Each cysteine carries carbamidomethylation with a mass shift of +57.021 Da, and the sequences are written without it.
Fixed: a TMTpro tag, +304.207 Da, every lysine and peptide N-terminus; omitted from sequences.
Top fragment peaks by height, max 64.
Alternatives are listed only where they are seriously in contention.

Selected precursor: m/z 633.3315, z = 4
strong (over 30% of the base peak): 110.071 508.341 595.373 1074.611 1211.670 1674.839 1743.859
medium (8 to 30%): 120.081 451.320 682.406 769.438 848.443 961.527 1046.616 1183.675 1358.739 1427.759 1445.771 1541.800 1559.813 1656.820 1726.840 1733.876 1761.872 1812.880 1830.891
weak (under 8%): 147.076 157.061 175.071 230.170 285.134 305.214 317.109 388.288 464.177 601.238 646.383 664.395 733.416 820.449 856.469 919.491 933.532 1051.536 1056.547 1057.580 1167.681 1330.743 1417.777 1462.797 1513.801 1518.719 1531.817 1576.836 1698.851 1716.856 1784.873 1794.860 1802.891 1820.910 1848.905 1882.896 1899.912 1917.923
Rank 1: EREELIHFSNDSSSSGK 0.98
PTMs: only the fixed ones; Molecular formula: C95[13C]14H174N26[15N]4O38; Theoretical neutral mass: 2529.2956 Da; Explained intensity: 88%; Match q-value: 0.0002; Taxon: Rattus norvegicus; Measured neutral mass: 2529.297 Da
Explained peaks: imm. H 110.071; imm. F 120.081; int SS-CO 147.076; int SS-H2O 157.061; int SS 175.071; int HF 285.134; intact tag 305.214; int SND 317.109; y1 451.320; int FSND 464.177; y2 508.341; y3 595.373; y4-H2O 664.395; y4 682.406; y5 769.438; a4 820.449; b4 848.443; y6 856.469; a5 933.532; b5 961.527; a6 1046.616; b6-NH3 1057.580; b6 1074.611; a7 1183.675; b7 1211.670; a8 1330.743; b8 1358.739; a9 1417.777; b9-H2O 1427.759; b9 1445.771; a10 1531.817; b10-H2O 1541.800; b10 1559.813; b11-H2O 1656.820; b11 1674.839; a12 1733.876; b12-H2O 1743.859; b12 1761.872; a13 1820.910; b13-H2O 1830.891; b13 1848.905; b14-H2O 1917.923

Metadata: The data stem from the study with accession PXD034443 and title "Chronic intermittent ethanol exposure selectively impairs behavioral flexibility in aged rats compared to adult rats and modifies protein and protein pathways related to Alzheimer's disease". The sample is from Rattus norvegicus. Conditions of this sample: material: hippocampus; time: young adult (8 weeks old at start); tmt mix: ethanol gavage and water gavage rats; fraction: 17. For digestion, trypsin was used. Source instrument: Q Exactive HF.